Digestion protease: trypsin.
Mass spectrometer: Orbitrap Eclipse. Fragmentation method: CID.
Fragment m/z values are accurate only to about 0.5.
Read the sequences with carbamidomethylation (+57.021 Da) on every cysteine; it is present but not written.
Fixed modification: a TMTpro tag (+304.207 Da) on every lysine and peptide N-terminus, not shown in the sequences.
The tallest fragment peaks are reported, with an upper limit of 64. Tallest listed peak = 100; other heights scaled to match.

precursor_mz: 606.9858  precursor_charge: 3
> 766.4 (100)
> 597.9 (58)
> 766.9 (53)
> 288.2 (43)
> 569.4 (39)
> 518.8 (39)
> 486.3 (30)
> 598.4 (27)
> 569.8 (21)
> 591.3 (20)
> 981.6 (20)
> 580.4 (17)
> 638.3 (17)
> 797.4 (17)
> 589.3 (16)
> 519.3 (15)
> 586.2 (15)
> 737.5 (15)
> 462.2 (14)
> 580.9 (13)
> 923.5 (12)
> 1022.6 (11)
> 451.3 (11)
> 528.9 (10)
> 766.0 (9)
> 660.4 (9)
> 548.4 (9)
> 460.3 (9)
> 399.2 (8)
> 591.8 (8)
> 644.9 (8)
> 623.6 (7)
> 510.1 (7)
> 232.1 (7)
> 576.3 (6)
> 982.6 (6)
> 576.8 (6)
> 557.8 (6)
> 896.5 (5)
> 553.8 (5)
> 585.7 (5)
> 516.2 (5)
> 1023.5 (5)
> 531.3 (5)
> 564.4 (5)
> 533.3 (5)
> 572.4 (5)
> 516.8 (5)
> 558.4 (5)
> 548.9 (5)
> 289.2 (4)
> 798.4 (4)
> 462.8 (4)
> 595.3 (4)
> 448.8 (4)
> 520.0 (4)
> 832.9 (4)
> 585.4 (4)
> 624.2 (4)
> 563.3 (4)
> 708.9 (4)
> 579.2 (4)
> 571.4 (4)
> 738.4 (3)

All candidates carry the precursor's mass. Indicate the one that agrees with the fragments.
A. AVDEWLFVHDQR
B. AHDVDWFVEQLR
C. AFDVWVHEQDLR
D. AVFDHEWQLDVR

Option C. A count of matched b and y ions gives 0 for A, 3 for B, 16 for C and 2 for D.

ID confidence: 99%
Assigned peaks: 288.2 y2, 531.3 y4, 660.4 y5, 797.4 y6, 399.2 y6^2, 896.5 y7, 448.8 y7^2, 591.3 y9^2, 638.3 b3, 737.5 b4, 923.5 b5, 462.2 b5^2, 1022.6 b6, 580.4 b7^2, 644.9 b8^2, 708.9 b9^2, 766.4 b10^2, 738.4 b4 iso1, 798.4 y6 iso1, 1023.5 b6 iso1